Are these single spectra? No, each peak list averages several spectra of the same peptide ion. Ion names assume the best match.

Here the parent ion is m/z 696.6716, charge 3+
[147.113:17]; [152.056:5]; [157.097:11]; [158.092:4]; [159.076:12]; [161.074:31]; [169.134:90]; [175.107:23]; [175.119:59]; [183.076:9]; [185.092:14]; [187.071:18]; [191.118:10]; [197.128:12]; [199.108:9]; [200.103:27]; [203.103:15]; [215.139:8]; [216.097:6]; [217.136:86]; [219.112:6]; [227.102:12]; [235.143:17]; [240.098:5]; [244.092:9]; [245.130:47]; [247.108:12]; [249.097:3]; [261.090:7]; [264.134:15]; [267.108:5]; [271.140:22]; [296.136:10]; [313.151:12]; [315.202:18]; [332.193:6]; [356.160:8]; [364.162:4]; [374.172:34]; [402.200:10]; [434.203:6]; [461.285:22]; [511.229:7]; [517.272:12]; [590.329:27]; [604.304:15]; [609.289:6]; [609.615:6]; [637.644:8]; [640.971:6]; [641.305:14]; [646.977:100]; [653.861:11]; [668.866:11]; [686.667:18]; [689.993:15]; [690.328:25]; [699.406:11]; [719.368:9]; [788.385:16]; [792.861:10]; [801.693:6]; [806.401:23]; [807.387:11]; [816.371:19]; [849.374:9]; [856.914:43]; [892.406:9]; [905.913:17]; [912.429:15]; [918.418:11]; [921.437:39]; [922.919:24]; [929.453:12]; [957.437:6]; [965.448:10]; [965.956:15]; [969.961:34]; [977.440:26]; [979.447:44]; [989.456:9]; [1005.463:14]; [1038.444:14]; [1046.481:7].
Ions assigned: 158.092 is y1-NH3 | 175.119 is y1 | 217.136 is a2 | 245.130 is b2 | 356.160 is b3-H2O | 364.162 is int PEH | 374.172 is b3 | 461.285 is y4 | 511.229 is b4 | 590.329 is y5 | 719.368 is y6 | 788.385 is y7-H2O | 806.401 is y7 | 957.437 is b18++
Candidates, best first:
- FPEHCGIGIKPCSEEGTKR (0.90)
Modified residues: none
Molecular formula: C89H142N26O28S2
Calculated mass: 2086.9928 Da
Matched intensity: 23%
Order not shown by the fragments: F1-P2, C5-C12, G16-K18

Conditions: The sample comes from Escherichia coli. The experiment used HCD for fragmentation.